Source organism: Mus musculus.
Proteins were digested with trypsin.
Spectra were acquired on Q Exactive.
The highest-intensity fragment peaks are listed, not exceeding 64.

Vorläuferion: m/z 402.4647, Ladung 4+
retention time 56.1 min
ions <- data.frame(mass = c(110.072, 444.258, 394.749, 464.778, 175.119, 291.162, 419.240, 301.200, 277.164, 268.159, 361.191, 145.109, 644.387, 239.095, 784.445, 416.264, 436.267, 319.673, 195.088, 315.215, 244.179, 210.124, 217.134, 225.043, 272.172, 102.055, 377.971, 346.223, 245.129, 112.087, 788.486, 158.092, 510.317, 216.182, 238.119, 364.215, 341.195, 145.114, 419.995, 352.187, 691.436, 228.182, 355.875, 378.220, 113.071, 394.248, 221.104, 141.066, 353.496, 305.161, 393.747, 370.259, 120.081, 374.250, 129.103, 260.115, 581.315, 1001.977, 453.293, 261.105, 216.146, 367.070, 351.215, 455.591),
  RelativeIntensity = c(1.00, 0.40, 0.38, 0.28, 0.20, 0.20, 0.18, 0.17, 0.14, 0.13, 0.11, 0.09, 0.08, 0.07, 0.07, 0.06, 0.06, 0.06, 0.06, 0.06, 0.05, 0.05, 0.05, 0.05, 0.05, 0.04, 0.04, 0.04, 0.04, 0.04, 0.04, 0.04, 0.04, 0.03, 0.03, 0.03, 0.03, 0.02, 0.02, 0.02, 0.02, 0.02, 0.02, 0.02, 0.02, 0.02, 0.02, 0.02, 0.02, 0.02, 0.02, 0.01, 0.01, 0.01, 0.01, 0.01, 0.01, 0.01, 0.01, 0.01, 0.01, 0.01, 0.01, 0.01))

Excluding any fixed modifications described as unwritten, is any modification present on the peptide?
Yes, the following: an iTRAQ 4-plex tag on the N-terminus, phosphorylation on T6 and an iTRAQ 4-plex tag on K8.

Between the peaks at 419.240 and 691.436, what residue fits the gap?
With a residue mass of 272.197, lysine (K) with an iTRAQ 4-plex tag matches the gap of 272.196.

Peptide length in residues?
It has 11 residues.

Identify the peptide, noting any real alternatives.
1. [iTRAQ4plex]-VAEHGT[Phospho]PK[iTRAQ4plex]PFR	confident

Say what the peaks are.
ion	m/z
immonium E	102.06
immonium H	110.07
immonium R-NH3	112.09
immonium F	120.08
cleaved tag	145.11
y1-NH3	158.09
y1	175.12
internal HG	195.09
y3++	210.12
a1	216.18
internal PF-CO	217.13
b1	244.18
internal PF	245.13
b4++	291.16
y2-NH3	305.16
b2	315.22
b5++	319.67
y4++	346.22
b6-H3PO4++	361.19
internal PK[iTRAQ4plex]	370.26
prec-H3PO4++++	377.97
prec-H3PO4++++ isotope	378.22
y5++	394.75
a3	416.26
y3	419.24
y6-H3PO4++	436.27
b3	444.26
y7-H3PO4++	464.78
b4	581.32
y4	691.44
y5	788.49